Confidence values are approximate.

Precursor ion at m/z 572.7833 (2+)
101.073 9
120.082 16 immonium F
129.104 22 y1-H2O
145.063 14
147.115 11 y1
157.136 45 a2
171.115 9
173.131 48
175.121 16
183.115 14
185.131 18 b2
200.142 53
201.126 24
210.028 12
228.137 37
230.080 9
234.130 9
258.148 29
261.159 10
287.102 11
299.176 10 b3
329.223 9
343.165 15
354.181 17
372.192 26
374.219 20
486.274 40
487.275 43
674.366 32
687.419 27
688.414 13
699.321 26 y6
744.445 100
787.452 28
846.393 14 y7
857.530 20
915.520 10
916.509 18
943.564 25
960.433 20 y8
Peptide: ALNFGYNSMK - likely, 80%

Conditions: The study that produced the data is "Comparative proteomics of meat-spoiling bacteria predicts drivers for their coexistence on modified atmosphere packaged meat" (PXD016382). Sample conditions: material: bacterial cells; medium: meat simulation medium; time: exponential growth phase. The enzyme used for digestion was trypsin. Acquisition: HCD on Q Exactive HF-X.